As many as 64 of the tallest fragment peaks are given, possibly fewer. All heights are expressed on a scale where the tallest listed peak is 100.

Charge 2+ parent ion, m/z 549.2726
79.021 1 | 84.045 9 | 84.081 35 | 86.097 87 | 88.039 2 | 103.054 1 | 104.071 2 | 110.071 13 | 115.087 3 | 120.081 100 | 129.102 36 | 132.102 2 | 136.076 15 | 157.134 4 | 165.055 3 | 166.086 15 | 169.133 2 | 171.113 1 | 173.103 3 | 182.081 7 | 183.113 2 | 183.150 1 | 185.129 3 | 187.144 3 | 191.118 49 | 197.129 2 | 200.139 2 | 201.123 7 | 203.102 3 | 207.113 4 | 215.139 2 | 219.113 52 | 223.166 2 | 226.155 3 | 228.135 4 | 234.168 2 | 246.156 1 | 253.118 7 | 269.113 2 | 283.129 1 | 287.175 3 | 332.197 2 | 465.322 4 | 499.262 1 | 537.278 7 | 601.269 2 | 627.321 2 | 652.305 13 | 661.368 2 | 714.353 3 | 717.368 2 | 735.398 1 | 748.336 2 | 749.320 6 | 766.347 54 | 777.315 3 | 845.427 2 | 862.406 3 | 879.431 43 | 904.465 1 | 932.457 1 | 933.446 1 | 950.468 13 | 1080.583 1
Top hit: FAINDRQSF 99%
Modifications: none | Theoretical neutral mass: 1096.5302 Da | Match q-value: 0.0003 | Species: Homo sapiens | Neutral mass: 1096.531 Da | Order not shown by the fragments: none
Fragment assignments: 84.045 is Imm-Q-NH3, 86.097 is Imm-L/I, 88.039 is Imm-D, 120.081 is Imm-F, 157.134 is internal-AI-CO, 166.086 is y1, 185.129 is internal-AI, 191.118 is a2, 200.139 is internal-IN-CO, 219.113 is b2, 228.135 is internal-IN, 253.118 is y2, 332.197 is b3, 499.262 is internal-INDR, 537.278 is y4, 652.305 is y5, 717.368 is b6, 748.336 is y6-H2O, 749.320 is y6-NH3, 766.347 is y6, 845.427 is b7, 862.406 is y7-NH3, 879.431 is y7, 904.465 is a8, 932.457 is b8, 933.446 is y8-NH3, 950.468 is y8

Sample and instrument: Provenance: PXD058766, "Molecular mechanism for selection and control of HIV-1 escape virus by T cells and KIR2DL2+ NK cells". Species listed for the study: Homo sapiens and Human immunodeficiency virus 1. The study examines how HLA-C*12:02-restricted CD8+ T cells select an HIV-1 Pol escape mutant (PolV472A) and how KIR2DL2+ NK cells recognise cells infected with it. HLA class I immunopeptidomes were profiled from CD4.221-C*12:02 cells infected with wild-type NL4-3 or the PolV472A mutant virus, each sample split into odd and even HPLC fraction pools. The sample: strain: CD4.221-C*12:02; material: B lymphoblastoid cells; treatment: HIV-1 NL4-3 PolV472A infection; genotype: virus Pol V472A mutant; time: 3 days post infection; extract: HLA class I peptides (W6/32 immunoprecipitation); fraction: even fraction pool. These peptides were analyzed without prior protease digestion. What were the spectra measured on? Q Exactive HF.